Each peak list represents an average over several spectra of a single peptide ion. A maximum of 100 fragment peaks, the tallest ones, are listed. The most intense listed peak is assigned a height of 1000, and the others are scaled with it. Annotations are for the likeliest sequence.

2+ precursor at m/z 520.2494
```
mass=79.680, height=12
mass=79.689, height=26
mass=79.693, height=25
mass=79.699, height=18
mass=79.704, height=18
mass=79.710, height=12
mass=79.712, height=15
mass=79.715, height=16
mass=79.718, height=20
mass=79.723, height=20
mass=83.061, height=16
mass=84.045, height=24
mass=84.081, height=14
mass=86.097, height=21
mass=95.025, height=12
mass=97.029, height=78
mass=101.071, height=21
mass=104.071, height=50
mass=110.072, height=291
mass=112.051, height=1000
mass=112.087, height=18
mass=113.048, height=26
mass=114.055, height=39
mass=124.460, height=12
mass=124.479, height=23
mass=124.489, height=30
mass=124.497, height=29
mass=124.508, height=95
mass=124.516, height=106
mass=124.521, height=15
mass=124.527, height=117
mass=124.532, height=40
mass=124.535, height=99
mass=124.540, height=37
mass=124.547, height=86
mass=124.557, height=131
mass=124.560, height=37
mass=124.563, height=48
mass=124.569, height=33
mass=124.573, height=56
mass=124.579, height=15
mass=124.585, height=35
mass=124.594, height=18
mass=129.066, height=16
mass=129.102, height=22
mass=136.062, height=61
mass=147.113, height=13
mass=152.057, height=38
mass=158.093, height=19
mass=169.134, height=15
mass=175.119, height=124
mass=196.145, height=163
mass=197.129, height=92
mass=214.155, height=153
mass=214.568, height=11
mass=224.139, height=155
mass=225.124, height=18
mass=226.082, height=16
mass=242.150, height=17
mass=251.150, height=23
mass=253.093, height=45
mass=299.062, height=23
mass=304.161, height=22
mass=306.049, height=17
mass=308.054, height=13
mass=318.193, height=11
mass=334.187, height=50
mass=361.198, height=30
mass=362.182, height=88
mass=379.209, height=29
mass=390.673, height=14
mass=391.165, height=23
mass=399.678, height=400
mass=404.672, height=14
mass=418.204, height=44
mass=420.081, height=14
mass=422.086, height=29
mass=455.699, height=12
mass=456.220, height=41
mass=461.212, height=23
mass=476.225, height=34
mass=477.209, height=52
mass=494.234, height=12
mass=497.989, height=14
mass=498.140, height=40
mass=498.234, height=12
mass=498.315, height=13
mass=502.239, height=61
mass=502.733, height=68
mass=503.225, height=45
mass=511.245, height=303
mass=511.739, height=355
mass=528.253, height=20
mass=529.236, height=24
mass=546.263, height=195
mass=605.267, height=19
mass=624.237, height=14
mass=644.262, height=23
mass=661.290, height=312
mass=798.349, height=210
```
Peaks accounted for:
- 175.119: y1
- 304.161: y2
- 418.204: y3
- 546.263: y4
- 661.290: y5
- 798.349: y6
- 399.678: y6^2
- 456.220: y7^2
- 242.150: b2
- 379.209: b3
- 494.234: b4
- 158.093: y1-17
- 528.253: y4-18
- 529.236: y4-17
- 644.262: y5-17
- 390.673: y6-18^2
- 391.165: y6-17^2
- 224.139: b2-18
- 225.124: b2-17
- 361.198: b3-18
- 362.182: b3-17
- 476.225: b4-18
- 477.209: b4-17
- 605.267: b5-17
- 101.071: a1
- 214.155: a2
- 511.245: precursor-18^2
- 511.739: precursor-17^2
- 251.150: int. LH
- 253.093: int. HD
- 84.045: Imm-E-18
- 86.097: Imm-L/I
- 110.072: Imm-H
- 112.087: Imm-R-17
Hits:
#1 QLHDQNER, 0.99
Molecular formula: C41H66N16O16 | Taxon: Escherichia coli | Order not fixed by the main ion series: none

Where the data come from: The sample originates from Escherichia coli. Method used for fragmentation: HCD.